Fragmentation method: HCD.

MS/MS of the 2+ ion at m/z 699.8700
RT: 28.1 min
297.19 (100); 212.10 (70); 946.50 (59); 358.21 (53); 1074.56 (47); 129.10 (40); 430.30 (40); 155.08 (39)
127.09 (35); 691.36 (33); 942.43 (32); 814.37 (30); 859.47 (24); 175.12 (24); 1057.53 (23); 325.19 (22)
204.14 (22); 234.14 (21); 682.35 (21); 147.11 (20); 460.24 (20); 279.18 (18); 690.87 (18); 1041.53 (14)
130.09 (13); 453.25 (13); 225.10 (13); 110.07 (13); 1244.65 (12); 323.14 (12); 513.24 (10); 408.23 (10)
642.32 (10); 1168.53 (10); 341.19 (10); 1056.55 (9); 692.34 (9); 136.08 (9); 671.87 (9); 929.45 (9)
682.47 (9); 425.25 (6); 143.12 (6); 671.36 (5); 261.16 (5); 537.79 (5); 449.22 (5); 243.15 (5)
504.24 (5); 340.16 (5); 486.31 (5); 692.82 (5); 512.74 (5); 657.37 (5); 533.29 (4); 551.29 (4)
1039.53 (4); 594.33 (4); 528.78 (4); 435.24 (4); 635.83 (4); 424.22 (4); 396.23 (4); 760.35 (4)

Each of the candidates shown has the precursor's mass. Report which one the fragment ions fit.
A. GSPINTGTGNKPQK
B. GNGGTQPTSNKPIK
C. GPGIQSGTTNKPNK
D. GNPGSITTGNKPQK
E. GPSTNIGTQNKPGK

C, i.e. GPGIQSGTTNKPNK.

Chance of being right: 99%
Interpreted peaks: a2 at 127.09, y1-H2O at 129.10, y1-NH3 at 130.09, y1 at 147.11, b2 at 155.08, b3 at 212.10, y2-H2O at 243.15, y2 at 261.16, a4 at 297.19, b4 at 325.19, y3 at 358.21, int. PGIQ at 396.23, a5 at 425.25, b5-H2O at 435.24, b5 at 453.25, y4 at 486.31, y10-H2O++ at 528.78, y10++ at 537.79, y11++ at 594.33, y13++ at 671.36, precursor-H2O++ at 690.87, precursor-NH3++ at 691.36, y8 at 859.47, y9 at 946.50, b11 at 1041.53, y10-H2O at 1056.55, y10-NH3 at 1057.53, y10 at 1074.56